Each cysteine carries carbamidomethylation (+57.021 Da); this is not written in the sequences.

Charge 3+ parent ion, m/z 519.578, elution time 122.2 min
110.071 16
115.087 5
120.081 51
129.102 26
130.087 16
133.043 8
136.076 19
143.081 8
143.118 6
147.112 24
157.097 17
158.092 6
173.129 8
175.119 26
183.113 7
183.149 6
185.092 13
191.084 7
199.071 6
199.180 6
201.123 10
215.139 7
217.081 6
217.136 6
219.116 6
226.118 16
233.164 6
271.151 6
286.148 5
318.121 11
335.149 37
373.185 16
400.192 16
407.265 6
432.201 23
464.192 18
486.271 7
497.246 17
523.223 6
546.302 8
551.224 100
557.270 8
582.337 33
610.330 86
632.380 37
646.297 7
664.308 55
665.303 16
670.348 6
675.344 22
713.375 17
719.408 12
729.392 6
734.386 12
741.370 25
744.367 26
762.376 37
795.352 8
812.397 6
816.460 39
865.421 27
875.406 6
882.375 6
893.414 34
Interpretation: ERLFESMLSECR
Match probability: 0.99
Mods: only the fixed ones
Molecular formula: C64H105N19O22S2
Theoretical neutral mass: 1555.7123 Da
Backbone bonds with an ion: 9 of 11
Protein: Signal recognition particle subunit SRP68 (SRP68, Q9UHB9)
Residues: 334-345
Precursor neutral mass: 1555.712 Da
Stretches of unproven order: E1-R2, L3-F4
Explained peaks: [(120.081, "immonium F"), (133.043, "immonium C(cam)"), (158.092, "y1-NH3+"), (173.129, "int. LS-CO"), (175.119, "y1+"), (183.113, "int. LS-H2O"), (199.071, "int. ES-H2O"), (201.123, "int. LS"), (217.081, "int. ES"), (286.148, "b2+"), (318.121, "y2-NH3+"), (335.149, "y2+"), (464.192, "y3+"), (546.302, "b4+"), (551.224, "y4+"), (646.297, "y5-H2O+"), (664.308, "y5+"), (675.344, "b5+"), (734.386, "a6+"), (744.367, "b6-H2O+"), (762.376, "b6+"), (795.352, "y6+"), (865.421, "a7+"), (875.406, "b7-H2O+"), (882.375, "y7+"), (893.414, "b7+")]
Looks chimeric with: NREPLMPSPQFIK (3+), giving y1+ 147.112, b2+ 271.151, b3+ 400.192, y3+ 407.265, b4+ 497.246, b5+ 610.330, y6+ 719.408, b6+ 741.370, y7+ 816.460

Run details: Species of origin: Homo sapiens. Proteins were digested with trypsin. Fragmentation type: HCD.